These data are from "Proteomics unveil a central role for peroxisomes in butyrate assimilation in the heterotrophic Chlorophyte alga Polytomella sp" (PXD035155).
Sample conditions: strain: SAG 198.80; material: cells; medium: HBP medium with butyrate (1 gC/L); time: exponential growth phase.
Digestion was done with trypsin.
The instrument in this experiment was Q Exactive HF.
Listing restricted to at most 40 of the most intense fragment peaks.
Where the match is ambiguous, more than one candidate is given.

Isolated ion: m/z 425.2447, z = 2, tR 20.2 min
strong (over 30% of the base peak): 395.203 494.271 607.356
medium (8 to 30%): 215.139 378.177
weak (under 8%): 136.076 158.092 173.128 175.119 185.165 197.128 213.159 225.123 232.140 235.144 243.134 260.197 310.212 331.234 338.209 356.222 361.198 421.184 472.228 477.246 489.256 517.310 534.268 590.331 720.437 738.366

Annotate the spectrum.
175.119 [y1 +R], 232.140 [y2 +G], 395.203 [y3 +Y], 494.271 [y4 +V], 607.356 [y5 +L], 720.437 [y6 +L], 243.134 [b2 +EL], 158.092 [y1-17], 378.177 [y3-17], 477.246 [y4-17], 590.331 [y5-17], 225.123 [b2-18], 338.209 [b3-18], 215.139 [a2], 185.165 [int. LV-28], 213.159 [int. LV], 136.076 [Y immonium]

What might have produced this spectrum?
ELLVYGR, probability 0.99

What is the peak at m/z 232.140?
That's y2 at m/z 232.140, in other words the last 2 residues (GR), charge 1+.

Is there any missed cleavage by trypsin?
No.